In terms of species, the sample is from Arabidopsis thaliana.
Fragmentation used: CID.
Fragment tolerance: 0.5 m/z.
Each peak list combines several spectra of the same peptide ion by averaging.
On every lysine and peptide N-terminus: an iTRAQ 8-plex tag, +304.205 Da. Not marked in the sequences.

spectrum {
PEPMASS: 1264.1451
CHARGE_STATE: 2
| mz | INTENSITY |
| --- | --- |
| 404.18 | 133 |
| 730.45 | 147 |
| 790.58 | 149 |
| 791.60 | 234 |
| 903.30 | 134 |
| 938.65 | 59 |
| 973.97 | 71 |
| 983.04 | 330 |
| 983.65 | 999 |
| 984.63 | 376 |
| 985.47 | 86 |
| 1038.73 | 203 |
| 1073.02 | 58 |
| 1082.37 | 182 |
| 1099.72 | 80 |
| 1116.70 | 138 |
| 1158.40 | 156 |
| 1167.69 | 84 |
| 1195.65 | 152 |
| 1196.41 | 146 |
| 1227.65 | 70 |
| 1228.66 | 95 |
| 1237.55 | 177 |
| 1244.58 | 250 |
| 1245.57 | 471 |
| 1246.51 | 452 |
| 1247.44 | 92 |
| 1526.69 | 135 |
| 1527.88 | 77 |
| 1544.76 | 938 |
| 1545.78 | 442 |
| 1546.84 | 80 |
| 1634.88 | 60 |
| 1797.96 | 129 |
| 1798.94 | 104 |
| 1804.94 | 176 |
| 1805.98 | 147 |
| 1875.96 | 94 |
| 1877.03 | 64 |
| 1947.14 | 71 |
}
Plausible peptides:
1. VTPQPGVPPEEAGAAVAAESSTGT [0.90]
Mods: only the fixed ones
Chemical formula: C101[13C]7H175N28[15N]O40
Intensity explained: 51%
Cleavages seen: 7 of 23
Protein's organism: Arabidopsis thaliana
Peak labels: {"b1": 404.18, "b4": 730.45, "b7": 983.65, "b7 M+1": 984.63, "y17-H2O": 1526.69, "y17-H2O M+1": 1527.88, "y17": 1544.76, "y17 M+1": 1545.78, "b14": 1634.88, "y20": 1797.96, "y20 M+1": 1798.94, "b16": 1804.94, "b16 M+1": 1805.98, "b17": 1875.96, "b17 M+1": 1877.03, "b18": 1947.14}